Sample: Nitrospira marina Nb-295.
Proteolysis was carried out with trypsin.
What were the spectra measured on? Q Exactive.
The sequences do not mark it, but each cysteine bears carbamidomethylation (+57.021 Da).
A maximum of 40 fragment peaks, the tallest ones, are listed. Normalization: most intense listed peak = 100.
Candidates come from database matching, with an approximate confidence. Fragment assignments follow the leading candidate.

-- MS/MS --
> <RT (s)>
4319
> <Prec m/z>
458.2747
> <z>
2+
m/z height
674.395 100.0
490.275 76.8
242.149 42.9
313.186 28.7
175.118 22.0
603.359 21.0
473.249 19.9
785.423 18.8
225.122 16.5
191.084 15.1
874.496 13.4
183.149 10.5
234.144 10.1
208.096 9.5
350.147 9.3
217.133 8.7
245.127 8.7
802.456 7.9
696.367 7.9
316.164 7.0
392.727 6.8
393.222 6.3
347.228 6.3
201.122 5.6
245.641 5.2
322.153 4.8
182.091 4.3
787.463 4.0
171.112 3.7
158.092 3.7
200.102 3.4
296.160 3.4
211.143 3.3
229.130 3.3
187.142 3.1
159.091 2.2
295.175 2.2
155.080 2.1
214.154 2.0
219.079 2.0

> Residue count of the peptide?
Peptide length = 8 residues.

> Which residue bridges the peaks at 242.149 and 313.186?
Observed 71.037, residue mass 71.037, matched to alanine (A).

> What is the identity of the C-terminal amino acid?
Arginine (R).

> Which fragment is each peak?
[(158.092, "y(1)-NH3"), (175.118, "y(1)"), (183.149, "int(LP-CO)"), (200.102, "int(QA)"), (211.143, "int(LP)"), (214.154, "a(2)"), (217.133, "int(PF-CO)"), (225.122, "b(2)-NH3"), (229.130, "y(2)-NH3"), (242.149, "b(2)"), (245.127, "int(PF)"), (245.641, "y(4)^2+"), (295.175, "b(3)-H2O"), (296.160, "b(3)-NH3"), (313.186, "b(3)"), (316.164, "int(PFA)"), (393.222, "y(3)"), (473.249, "y(4)-NH3"), (490.275, "y(4)"), (603.359, "y(5)"), (674.395, "y(6)"), (785.423, "y(7)-NH3"), (802.456, "y(7)")]

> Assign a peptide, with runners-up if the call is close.
LQALPFAR
How sure: confident

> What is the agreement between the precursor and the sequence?
Since the calculated m/z is 458.2742, the error works out to +1.2 ppm.

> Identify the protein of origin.
RNA polymerase-binding transcription factor DksA (NITMOv2_2359, A0A0K2GD30, Nitrospira moscoviensis), residues 104 to 111.

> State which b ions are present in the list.
b2 and b3.